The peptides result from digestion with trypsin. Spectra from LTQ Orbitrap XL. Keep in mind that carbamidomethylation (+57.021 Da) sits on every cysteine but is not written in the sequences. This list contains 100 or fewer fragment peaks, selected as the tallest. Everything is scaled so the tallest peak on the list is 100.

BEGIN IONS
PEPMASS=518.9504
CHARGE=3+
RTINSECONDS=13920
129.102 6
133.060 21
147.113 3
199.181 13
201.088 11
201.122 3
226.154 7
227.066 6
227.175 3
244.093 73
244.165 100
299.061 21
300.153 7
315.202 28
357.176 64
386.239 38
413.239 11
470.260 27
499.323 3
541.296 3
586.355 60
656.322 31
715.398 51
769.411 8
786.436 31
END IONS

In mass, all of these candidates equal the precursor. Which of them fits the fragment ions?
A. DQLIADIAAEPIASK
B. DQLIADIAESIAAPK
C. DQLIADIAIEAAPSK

DQLIADIAESIAAPK (B). How many b and y ions match? 9 for A, 14 for B and 9 for C.

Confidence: 99%
Fragment ions:
244.17 y2
244.09 b2
357.18 b3
586.36 y6
715.40 y7
386.24 y4
656.32 b6
786.44 y8
315.20 y3
470.26 b4
199.18 int LI-CO
201.09 int AE
413.24 int LIAD
769.41 b7
300.15 int IAD
226.15 y2-H2O
227.07 b2-NH3
129.10 y1-H2O
499.32 y5
541.30 b5
147.11 y1
201.12 int SI
227.18 int LI